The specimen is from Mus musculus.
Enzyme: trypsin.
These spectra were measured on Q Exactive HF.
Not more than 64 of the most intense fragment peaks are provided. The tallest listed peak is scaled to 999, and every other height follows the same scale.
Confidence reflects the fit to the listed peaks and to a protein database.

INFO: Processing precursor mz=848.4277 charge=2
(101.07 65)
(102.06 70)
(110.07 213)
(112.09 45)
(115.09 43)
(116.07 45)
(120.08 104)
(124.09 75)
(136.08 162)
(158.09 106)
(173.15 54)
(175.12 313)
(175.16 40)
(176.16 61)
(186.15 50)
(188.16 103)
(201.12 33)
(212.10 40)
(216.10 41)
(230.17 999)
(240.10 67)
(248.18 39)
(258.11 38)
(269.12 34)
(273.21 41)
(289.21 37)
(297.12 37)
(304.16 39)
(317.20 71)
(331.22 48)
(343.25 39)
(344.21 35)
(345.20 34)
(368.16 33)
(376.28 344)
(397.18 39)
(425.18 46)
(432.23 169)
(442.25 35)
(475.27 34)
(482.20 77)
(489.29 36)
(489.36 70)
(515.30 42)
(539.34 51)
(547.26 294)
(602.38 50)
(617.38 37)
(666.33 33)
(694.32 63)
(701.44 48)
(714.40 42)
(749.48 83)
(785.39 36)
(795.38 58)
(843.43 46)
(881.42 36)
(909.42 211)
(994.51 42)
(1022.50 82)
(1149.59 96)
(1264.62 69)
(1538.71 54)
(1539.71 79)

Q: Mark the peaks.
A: 230.17 [whole tag] | 175.12 [y1] | 547.26 [b3] | 909.42 [b6] | 432.23 [b2] | 158.09 [y1-NH3] | 120.08 [immonium F] | 1149.59 [y9] | 1022.50 [b7] | 317.20 [b1] | 102.06 [immonium E] | 1264.62 [b9] | 101.07 [immonium Q] | 694.32 [b4] | 795.38 [b5] | 112.09 [immonium R-NH3] | 994.51 [a7] | 304.16 [y2] | 289.21 [a1] | 881.42 [a6] | 666.33 [a4]

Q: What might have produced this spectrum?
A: {"(tmt)-SDDFTNLLEQER": "99%"}

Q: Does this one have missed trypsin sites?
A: Missed cleavages: none.

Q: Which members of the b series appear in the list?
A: b1, b2, b3, b4, b5, b6, b7 and b9.

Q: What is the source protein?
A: Filamin-A-interacting protein 1 (Filip1, Q9CS72), residues 197 to 208.

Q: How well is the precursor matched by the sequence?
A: The deviation from the calculated m/z of 848.4230 is +5.5 ppm.